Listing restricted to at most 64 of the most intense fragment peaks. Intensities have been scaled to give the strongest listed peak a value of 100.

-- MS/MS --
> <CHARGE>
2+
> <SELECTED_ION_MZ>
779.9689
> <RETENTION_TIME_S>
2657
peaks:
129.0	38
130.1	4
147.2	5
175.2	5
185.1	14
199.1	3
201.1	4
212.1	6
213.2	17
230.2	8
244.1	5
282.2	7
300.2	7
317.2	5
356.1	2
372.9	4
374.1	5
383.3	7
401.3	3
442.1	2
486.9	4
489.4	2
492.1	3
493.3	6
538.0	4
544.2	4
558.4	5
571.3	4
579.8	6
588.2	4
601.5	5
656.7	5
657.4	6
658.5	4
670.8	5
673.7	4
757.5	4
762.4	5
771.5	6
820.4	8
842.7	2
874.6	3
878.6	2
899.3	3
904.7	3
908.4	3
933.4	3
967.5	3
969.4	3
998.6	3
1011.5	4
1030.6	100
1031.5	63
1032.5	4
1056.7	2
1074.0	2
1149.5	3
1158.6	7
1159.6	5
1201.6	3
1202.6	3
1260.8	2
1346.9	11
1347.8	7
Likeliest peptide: IVSTKPLYVALAQR
Probability: 0.99
Not ruled out: none found
PTMs: none
Chemical formula: C72H123N19O19
Precursor error: -0.7 ppm
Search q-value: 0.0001
Labelled peaks:
175.2: y1
374.1: y3
558.4: y5
657.4: y6
820.4: y7
1030.6: y9
1158.6: y10
1346.9: y12
213.2: b2
300.2: b3
401.3: b4
356.1: y3-H2O
282.2: b3-H2O
383.3: b4-H2O
185.1: a2
1031.5: y9 13C
1159.6: y10 13C
1347.8: y12 13C

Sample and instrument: The material is from Xenopus laevis. Sample details: material: egg extract; extract: biotinylated H3.3 N-terminal tail peptide pull-down, streptavidin beads. Proteins were proteolysed with trypsin. Instrument used: Orbitrap Fusion. Fragmentation used: HCD. Low-resolution MS/MS; allow 0.5 m/z on fragment masses.